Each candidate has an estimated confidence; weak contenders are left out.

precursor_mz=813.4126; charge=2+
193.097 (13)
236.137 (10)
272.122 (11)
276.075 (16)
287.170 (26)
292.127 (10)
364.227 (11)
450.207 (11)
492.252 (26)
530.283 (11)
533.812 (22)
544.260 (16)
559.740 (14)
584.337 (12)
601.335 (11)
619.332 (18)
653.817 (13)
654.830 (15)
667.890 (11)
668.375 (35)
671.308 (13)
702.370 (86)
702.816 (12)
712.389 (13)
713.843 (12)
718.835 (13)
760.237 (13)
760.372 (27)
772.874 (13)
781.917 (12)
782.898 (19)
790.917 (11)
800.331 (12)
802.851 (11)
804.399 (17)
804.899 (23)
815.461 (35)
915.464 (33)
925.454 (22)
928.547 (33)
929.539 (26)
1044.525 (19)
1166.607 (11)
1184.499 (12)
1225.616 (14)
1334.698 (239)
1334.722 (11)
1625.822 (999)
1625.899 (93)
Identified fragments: precursor at 1625.82, y12 at 1334.70, y6 at 702.37, y7 at 815.46, y8 at 928.55, precursor-NH3++ at 804.90, y11++ at 619.33, precursor-H2O++ at 804.40, b11 at 1225.62, a1 at 193.10, y5 at 601.34, b2 at 292.13
Top candidate: (+57.02)-YAPDGHLITLSEPR (likely)

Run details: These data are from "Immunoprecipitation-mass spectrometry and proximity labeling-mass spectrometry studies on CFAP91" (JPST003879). The analysed material came from Mus musculus. Sample details: method: nanoLC-MS/MS, timsTOF Pro. Digestion: trypsin.